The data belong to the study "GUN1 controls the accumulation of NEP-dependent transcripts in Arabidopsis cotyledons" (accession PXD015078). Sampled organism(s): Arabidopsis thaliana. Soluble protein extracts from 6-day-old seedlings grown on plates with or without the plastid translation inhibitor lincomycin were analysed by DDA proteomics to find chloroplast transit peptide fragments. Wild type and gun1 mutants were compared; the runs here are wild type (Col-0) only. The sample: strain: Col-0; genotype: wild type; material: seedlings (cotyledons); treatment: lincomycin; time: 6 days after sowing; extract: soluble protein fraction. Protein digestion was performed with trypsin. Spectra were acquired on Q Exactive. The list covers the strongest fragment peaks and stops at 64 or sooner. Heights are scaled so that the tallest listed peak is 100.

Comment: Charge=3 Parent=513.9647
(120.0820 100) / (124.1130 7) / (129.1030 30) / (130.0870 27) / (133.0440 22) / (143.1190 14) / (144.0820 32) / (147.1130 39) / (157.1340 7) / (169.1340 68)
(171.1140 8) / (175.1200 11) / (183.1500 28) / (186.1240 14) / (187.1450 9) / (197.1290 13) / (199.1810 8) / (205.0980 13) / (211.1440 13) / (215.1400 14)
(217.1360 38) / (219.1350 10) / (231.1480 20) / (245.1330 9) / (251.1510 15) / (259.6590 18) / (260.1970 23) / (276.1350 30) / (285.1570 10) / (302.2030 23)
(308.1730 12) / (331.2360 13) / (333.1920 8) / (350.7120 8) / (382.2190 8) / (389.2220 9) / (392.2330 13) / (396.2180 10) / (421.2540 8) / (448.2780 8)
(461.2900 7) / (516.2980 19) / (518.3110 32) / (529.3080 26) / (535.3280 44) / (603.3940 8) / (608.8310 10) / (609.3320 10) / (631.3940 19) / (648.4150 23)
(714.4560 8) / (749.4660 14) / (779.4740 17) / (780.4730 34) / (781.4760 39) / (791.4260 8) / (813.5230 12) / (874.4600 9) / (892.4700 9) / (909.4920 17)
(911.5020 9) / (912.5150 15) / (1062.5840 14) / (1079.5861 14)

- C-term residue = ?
  Lysine [K].

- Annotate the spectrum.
  147.1130 y1 +K; 260.1970 y2 +I; 331.2360 y3 +A; 535.3280 y5 +GF; 648.4150 y6 +L; 749.4660 y7 +T; 909.4920 y8 +C(+57.02); 1079.5861 y10 +GL; 608.8310 y11++ +H; 211.1440 b2 +PI; 461.2900 b4 +LH; 231.1480 b4++; 518.3110 b5 +G; 259.6590 b5++; 631.3940 b6 +L; 791.4260 b7 +C(+57.02); 396.2180 b7++; 892.4700 b8 +T; 1062.5840 b10 +LG; 129.1030 y1-H2O; 130.0870 y1-NH3; 874.4600 b8-H2O; 183.1500 a2; 143.1190 int(GL-CO); 171.1140 int(GL); 187.1450 int(TL-CO); 197.1290 int(TL-H2O); 205.0980 int(GF); 215.1400 int(TL); 251.1510 int(LH); 276.1350 int(GFA); 308.1730 int(LHG); 389.2220 int(LGFA); 120.0820 imm. F; 133.0440 imm. C(cam); 609.3320 y11++ isotope

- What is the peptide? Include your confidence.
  {"PILHGLC(+57.02)TLGFAIK": "99%"}